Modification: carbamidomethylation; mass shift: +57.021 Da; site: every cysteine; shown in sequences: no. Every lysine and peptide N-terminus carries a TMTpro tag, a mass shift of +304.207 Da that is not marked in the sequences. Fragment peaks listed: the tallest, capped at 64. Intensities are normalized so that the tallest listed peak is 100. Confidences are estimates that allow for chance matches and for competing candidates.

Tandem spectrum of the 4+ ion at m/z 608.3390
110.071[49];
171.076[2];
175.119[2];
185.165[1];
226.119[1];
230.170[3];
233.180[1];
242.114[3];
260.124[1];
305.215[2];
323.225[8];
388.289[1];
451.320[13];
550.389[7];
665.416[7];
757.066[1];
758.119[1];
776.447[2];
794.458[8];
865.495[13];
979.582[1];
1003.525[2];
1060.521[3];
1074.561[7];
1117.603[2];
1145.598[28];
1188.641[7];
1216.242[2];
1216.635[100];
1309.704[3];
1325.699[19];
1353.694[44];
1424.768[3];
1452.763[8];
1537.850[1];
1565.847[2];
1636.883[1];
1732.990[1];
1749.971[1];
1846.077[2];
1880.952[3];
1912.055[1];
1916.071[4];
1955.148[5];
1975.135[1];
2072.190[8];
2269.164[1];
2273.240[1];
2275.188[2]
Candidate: RNEQNGAAAHVIAEDVK (prob. 0.99)
Mass error: -0.1 ppm | Share of listed intensity explained: 84% | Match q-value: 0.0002 | Protein: DNA-directed RNA polymerase subunit (Polr2a, D4A5A6) | Position in protein: 292-308 | Organism: Rattus norvegicus | Observed mass: 2429.327 Da | Order taken from the database: R1-G6
Fragment ions:
imm. H: 110.071
whole tag: 305.215
y1: 451.320
y2: 550.389
y3: 665.416
y4-H2O: 776.447
y4: 794.458
y5: 865.495
b6: 1003.525
b7: 1074.561
a8: 1117.603
b8: 1145.598
a9: 1188.641
b9: 1216.635
a10: 1325.699
b10: 1353.694
a11: 1424.768
b11: 1452.763
a12: 1537.850
b12: 1565.847
b13: 1636.883
b15: 1880.952

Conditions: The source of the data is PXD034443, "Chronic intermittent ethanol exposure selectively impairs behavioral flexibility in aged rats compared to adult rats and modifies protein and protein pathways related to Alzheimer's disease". Origin (species): Rattus norvegicus. The sample: material: hippocampus; time: young adult (8 weeks old at start); tmt mix: ethanol gavage and water gavage rats; fraction: 17. The digesting enzyme was trypsin. Instrument = Q Exactive HF.